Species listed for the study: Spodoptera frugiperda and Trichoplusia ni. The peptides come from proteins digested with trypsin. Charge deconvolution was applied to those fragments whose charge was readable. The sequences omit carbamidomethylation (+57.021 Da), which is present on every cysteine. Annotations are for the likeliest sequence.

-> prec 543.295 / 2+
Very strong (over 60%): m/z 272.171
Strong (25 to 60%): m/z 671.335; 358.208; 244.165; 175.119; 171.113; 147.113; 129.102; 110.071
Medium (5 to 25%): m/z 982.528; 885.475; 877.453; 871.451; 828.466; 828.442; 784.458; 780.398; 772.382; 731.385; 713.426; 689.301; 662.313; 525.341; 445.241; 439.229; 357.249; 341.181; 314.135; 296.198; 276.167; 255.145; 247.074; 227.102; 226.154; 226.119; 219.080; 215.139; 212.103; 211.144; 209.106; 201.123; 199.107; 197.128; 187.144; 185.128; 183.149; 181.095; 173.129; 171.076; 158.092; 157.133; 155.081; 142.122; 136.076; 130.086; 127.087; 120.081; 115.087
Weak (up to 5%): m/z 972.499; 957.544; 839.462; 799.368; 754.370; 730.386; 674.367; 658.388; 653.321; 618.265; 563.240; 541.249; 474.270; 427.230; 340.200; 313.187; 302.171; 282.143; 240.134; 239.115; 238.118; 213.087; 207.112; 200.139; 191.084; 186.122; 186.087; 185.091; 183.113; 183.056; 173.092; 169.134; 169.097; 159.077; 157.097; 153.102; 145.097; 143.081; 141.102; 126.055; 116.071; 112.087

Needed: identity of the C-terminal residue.
Lysine, written K.

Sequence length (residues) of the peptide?
Peptide length = 10 residues.

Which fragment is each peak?
147.113 y1 +K, 358.208 y3 +PN, 445.241 y4 +S, 671.335 y6 +PE, 772.382 y7 +T, 871.451 y8 +V, 972.499 y9 +T, 215.139 b2 +IT, 129.102 y1-18, 130.086 y1-17, 340.200 y3-18, 341.181 y3-17, 427.230 y4-18, 653.321 y6-18, 754.370 y7-18, 197.128 b2-18, 296.198 b3-18, 187.144 a2, 302.171 int. TVT, 314.135 int. PES

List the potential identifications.
- ITVTPESPNK	99%

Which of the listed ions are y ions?
y1, y3, y4, y6, y7, y8 and y9.

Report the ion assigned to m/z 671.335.
m/z 671.335, ion y6, the last 6 residues (PESPNK), charge 1+.

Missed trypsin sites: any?
No, none.